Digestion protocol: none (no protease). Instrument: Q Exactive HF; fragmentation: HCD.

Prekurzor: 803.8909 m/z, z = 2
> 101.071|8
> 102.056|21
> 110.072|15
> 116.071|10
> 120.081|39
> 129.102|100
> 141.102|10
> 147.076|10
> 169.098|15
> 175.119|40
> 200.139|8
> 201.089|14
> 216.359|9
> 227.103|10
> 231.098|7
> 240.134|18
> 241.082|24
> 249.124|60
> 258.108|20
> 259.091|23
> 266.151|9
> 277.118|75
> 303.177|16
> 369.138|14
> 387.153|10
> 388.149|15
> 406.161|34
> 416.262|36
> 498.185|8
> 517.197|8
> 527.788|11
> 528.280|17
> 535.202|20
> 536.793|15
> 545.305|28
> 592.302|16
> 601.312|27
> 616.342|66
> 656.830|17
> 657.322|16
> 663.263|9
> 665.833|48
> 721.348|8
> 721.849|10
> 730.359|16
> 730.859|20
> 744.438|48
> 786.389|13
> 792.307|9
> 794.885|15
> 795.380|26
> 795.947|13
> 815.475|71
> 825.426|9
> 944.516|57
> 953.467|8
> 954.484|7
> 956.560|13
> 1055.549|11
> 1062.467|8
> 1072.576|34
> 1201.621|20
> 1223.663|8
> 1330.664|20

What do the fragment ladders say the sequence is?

Given a precursor m/z of 803.8909 and a charge of 2+, the neutral mass equals 1605.767 Da.

y series (read from the C-terminus; start 19.018, water plus a proton):
y1 175.119: +156.101 = R
y2 303.177: +128.058 = Q
y3 416.262: +113.085 = L/I
y4 545.305: +129.043 = E
y5 616.342: +71.037 = A
y6 744.438: +128.096 = K
y7 815.475: +71.037 = A
y8 944.516: +129.041 = E
y9 1072.576: +128.060 = Q
y10 1201.621: +129.045 = E
y11 1330.664: +129.043 = E
From the final y ion to the full peptide (MH+): 276.11 = possibly E + F (order not shown)

The b-ion series, read from the N-terminus, with a start of 1.007 (one proton):
b2 277.118: +276.111 = possibly E + F (order not shown)
b3 406.161: +129.043 = E
b4 535.202: +129.041 = E
b5 663.263: +128.061 = Q
b6 792.307: +129.044 = E
b? 1062.467: +270.160 = possibly N + R (order not shown)

So far the sequence reads (276.111 Da)EEQEAKAELQR, with masses in place of the unread parts. L stands for leucine or isoleucine, which have the same mass.

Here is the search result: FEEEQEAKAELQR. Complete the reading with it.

FE weighs 276.111, for the gap of 276.111.
Peptide mass: 1605.763 Da (calculated).

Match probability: 99%
Peak annotations:
277.118	b2
815.475	y7
616.342	y5
249.124	a2
944.516	y8
744.438	y6
665.833	y11²⁺
175.119	y1
120.081	immonium F
416.262	y3
406.161	b3
1072.576	y9
545.305	y4
601.312	y10²⁺
795.380	precursor-NH3²⁺
241.082	int EE-H2O
259.091	int EE
102.056	immonium E
1330.664	y11
1201.621	y10
258.108	int EQ
535.202	b4
730.859	y12²⁺ isotope
656.830	y11-H2O²⁺
528.280	y4-NH3
730.359	y12²⁺
592.302	y10-H2O²⁺
657.322	y11-NH3²⁺
303.177	y2
536.793	y9²⁺
794.885	precursor-H2O²⁺
388.149	b3-H2O
369.138	int EEQ-H2O
1055.549	y9-NH3
527.788	y9-H2O²⁺
721.849	y12-NH3²⁺
387.153	int EEQ
663.263	b5
792.307	b6
517.197	b4-H2O
1062.467	b9
721.348	y12-H2O²⁺
200.139	int AK
101.071	immonium Q
231.098	int EE-CO